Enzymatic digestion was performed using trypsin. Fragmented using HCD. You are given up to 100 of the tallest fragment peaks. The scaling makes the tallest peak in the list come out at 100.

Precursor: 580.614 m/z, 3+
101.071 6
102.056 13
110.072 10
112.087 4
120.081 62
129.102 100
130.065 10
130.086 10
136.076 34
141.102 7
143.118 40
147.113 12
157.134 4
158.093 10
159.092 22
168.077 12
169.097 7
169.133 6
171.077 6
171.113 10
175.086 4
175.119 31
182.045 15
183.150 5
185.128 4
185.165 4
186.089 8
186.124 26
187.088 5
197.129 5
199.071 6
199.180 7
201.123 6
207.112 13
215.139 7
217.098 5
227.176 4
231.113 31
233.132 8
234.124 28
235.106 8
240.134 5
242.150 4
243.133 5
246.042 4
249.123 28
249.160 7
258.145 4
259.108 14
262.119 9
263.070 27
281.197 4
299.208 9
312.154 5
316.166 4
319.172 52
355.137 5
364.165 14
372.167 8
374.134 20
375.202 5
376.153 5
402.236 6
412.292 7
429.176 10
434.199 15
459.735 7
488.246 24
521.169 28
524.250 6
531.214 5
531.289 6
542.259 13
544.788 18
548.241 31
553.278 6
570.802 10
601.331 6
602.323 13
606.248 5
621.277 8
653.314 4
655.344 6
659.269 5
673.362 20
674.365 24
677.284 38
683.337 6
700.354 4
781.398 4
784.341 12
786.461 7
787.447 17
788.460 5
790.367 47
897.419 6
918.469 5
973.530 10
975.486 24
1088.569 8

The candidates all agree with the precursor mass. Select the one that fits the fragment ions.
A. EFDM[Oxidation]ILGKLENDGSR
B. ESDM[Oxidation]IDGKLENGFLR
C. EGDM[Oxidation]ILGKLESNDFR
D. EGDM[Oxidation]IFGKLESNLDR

Option: A; peptide: EFDM[Oxidation]ILGKLENDGSR.

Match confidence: near certain
Assignments: 102.056 is a1, 112.087 is immonium R-NH3, 120.081 is immonium F, 158.093 is y1-NH3, 175.119 is y1, 249.123 is a2, 259.108 is b2-H2O, 299.208 is int. LGK, 319.172 is y3, 374.134 is b3-H2O, 376.153 is int. DM[Oxidation]I, 412.292 is int. ILGK, 434.199 is y4, 459.735 is y8^2, 488.246 is y9^2, 521.169 is b4-H2O, 531.214 is y5-NH3, 544.788 is y10^2, 548.241 is y5, 601.331 is y11^2, 659.269 is y6-H2O, 677.284 is y6, 790.367 is y7, 918.469 is y8, 975.486 is y9, 1088.569 is y10